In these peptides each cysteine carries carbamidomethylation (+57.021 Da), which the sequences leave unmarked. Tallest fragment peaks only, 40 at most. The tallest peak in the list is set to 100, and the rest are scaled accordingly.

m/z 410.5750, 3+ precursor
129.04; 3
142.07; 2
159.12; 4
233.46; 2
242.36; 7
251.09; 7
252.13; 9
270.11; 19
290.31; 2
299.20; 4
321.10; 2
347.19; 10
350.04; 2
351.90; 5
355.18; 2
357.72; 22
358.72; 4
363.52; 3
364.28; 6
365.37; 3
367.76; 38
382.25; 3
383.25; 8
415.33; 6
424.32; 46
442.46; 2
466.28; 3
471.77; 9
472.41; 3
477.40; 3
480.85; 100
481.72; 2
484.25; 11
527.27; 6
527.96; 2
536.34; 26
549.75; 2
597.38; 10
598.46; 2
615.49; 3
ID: (fo)-LQILHIHTAR (prob. 85%)
Chemical formula: C55H92N18O14 | Calculated monoisotopic mass: 1228.7040 Da | Error: -0.7 ppm | Share of listed intensity explained: 68% | Backbone bonds with an ion: 7 of 9 | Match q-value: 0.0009 | Measured neutral mass: 1228.703 Da
Marked peaks: b1 (142.07), b2-H2O (252.13), b2 (270.11), y5²⁺ (299.20), y3 (347.19), a3 (355.18), y6²⁺ (367.76), b3 (383.25), y7²⁺ (424.32), y4-H2O (466.28), y8-H2O²⁺ (471.77), y8²⁺ (480.85), y4 (484.25), y5 (597.38), y5 13C (598.46)

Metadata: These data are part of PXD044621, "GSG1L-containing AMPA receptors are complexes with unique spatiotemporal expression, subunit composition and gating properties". Material from Rattus norvegicus was analysed. Recorded for this sample: material: brain membranes; extract: affinity purified protein complexes, in-gel tryptic digest. Peptides were generated by digestion with trypsin. The mass spectrometer used for acquisition was LTQ Orbitrap Elite. The fragment scans are low resolution (about ±0.5 m/z).